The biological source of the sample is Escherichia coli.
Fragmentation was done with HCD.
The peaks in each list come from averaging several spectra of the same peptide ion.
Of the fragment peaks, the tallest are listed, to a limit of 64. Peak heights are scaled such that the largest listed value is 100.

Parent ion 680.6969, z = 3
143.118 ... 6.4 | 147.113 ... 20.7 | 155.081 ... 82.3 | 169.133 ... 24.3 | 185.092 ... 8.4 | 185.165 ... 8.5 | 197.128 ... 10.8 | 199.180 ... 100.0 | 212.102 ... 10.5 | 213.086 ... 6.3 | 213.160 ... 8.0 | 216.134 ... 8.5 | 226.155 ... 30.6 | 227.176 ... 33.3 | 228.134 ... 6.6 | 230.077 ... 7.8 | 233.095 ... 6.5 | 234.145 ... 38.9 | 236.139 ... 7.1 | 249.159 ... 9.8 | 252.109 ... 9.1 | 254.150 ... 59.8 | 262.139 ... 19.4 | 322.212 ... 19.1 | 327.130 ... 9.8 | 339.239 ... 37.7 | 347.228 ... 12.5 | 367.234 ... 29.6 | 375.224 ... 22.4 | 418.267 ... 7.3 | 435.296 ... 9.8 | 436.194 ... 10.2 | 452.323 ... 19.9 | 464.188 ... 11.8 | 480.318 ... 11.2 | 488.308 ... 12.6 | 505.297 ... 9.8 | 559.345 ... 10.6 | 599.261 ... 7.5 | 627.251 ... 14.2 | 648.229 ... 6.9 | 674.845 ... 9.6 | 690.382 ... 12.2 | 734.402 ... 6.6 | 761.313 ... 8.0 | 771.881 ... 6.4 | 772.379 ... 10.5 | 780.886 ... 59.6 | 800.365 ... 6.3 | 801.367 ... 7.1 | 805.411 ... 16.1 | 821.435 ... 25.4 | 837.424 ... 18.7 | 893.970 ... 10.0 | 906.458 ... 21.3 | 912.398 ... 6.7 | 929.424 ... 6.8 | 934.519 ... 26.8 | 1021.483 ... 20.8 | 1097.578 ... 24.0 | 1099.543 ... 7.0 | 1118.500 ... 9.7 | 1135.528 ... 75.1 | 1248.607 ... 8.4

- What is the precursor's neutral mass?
  It comes to 2039.069 Da, via (m/z − 1.00728) × 3.

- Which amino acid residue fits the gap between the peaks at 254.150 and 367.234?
  They sit 113.084 apart, and that matches leucine or isoleucine (L/I) (residue mass 113.084).

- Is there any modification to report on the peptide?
  No, nothing to report.

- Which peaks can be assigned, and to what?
  147.113 y(1) +K, 234.145 y(2) +S, 347.228 y(3) +L, 418.267 y(4) +A, 505.297 y(5) +S, 734.402 y(7) +TQ, 821.435 y(8) +S, 934.519 y(9) +L, 1097.578 y(10) +Y, 674.845 y(12)^2+ +NH, 780.886 y(14)^2+ +PD, 837.424 y(15)^2+ +L, 893.970 y(16)^2+ +L, 155.081 b(2) +GP, 254.150 b(3) +V, 367.234 b(4) +L, 480.318 b(5) +L, 216.134 y(2)-18, 771.881 y(14)-18^2+, 772.379 y(14)-17^2+, 236.139 b(3)-18, 226.155 a(3), 339.239 a(4), 452.323 a(5), 169.133 internal PV-28, 185.092 internal PD-28, 185.165 internal VL-28, 197.128 internal PV, 199.180 internal LL-28, 213.086 internal PD, 213.160 internal VL, 227.176 internal LL, 230.077 internal DN, 252.109 internal NH, 327.130 internal PDN, 464.188 internal PDNH, 627.251 internal PDNHY

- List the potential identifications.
  GPVLLPDNHYLSTQSALSK
Match probability: 0.99